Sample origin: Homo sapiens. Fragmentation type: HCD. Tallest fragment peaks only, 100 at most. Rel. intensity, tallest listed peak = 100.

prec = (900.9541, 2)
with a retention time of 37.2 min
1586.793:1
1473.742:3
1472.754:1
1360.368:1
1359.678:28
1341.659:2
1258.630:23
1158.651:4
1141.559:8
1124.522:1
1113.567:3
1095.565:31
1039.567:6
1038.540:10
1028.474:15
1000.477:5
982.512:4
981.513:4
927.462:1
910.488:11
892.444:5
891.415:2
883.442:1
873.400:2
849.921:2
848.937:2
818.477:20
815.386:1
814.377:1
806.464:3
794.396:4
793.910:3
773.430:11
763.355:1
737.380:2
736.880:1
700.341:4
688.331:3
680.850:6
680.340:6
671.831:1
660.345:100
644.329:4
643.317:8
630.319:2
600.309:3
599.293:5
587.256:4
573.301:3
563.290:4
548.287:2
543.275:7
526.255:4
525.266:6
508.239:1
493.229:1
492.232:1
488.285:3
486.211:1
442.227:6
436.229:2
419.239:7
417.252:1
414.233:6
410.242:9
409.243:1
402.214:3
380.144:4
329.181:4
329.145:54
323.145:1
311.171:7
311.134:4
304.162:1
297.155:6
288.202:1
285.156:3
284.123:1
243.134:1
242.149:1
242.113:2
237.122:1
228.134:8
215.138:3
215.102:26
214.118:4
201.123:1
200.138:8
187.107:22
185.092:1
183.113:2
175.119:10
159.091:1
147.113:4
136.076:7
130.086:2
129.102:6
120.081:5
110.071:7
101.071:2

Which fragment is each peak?
175.119 (y1+) | 419.239 (y3+) | 563.290 (y5+) | 660.345 (y6+) | 773.430 (y7+) | 910.488 (y8+) | 981.513 (y9+) | 1038.540 (y10+) | 1095.565 (y11+) | 548.287 (y11++) | 1258.630 (y12+) | 1359.678 (y13+) | 680.340 (y13++) | 1472.754 (y14+) | 736.880 (y14++) | 1586.793 (y15+) | 793.910 (y15++) | 215.102 (b2+) | 329.145 (b3+) | 442.227 (b4+) | 543.275 (b5+) | 763.355 (b7+) | 891.415 (b9+) | 1028.474 (b10+) | 1141.559 (b11+) | 402.214 (y3-NH3+) | 643.317 (y6-NH3+) | 1341.659 (y13-H2O+) | 671.831 (y13-NH3++) | 311.134 (b3-H2O+) | 525.266 (b5-H2O+) | 526.255 (b5-NH3+) | 688.331 (b6-H2O+) | 873.400 (b9-H2O+) | 1124.522 (b11-NH3+) | 187.107 (a2+) | 414.233 (a4+) | 1000.477 (a10+) | 1113.567 (a11+) | 892.444 (precursor-NH3++) | 185.092 (internal-SP) | 200.138 (internal-NI-CO) | 214.118 (internal-VN) | 215.138 (internal-IT) | 228.134 (internal-NI) | 242.113 (internal-PGS) | 311.171 (internal-NIT-H2O) | 323.145 (internal-GGAH) | 329.181 (internal-NIT) | 110.071 (immonium H) | 120.081 (immonium F) | 136.076 (immonium Y) | 737.380 (y14++ M+1) | 982.512 (y9+ M+1)

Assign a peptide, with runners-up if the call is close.
DVNITYGGAHIPGSPFR, confident

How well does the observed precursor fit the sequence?
The calculated m/z is 900.9550, so the error is -1.0 ppm.